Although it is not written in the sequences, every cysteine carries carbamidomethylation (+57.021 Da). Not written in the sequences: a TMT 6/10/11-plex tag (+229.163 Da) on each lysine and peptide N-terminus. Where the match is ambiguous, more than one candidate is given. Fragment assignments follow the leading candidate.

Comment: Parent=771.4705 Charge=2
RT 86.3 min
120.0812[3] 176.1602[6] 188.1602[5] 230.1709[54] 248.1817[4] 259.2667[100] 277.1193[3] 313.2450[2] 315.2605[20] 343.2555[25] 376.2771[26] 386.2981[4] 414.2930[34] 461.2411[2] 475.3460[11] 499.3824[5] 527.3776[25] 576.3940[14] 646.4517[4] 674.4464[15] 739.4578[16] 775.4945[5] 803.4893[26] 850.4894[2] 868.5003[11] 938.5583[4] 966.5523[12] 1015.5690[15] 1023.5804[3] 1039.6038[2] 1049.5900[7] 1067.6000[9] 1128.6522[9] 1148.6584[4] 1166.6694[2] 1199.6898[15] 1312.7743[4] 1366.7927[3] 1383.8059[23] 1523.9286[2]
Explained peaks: 376.2771 = y1; 475.3460 = y2; 576.3940 = y3; 739.4578 = y4; 868.5003 = y5; 1015.5690 = y6; 1128.6522 = y7; 1199.6898 = y8; 343.2555 = b1; 414.2930 = b2; 527.3776 = b3; 674.4464 = b4; 803.4893 = b5; 966.5523 = b6; 1067.6000 = b7; 1166.6694 = b8; 850.4894 = y5-H2O; 1049.5900 = b7-H2O; 1148.6584 = b8-H2O; 315.2605 = a1; 386.2981 = a2; 499.3824 = a3; 646.4517 = a4; 775.4945 = a5; 938.5583 = a6; 1039.6038 = a7; 277.1193 = internal-FE; 461.2411 = internal-ALFE; 120.0812 = immonium F; 230.1709 = whole tag
Best match: IALFEYTVK
Estimated confidence: almost certain, 99%
Chemical formula: C69[13C]8H122N12[15N]2O18
Monoisotopic mass: 1540.9271 Da
Mass error: -0.4 ppm
Source protein: 4-hydroxy-tetrahydrodipicolinate synthase (dapA, Q04796)
Order taken from the database: none

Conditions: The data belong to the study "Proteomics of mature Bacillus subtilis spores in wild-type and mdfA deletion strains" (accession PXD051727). Sample origin: Bacillus subtilis PY79. The sample: strain: PY79; material: mature spores; extract: high pH reversed-phase peptide fraction; fraction: 7. Digested with trypsin. For these measurements the instrument was Orbitrap Fusion.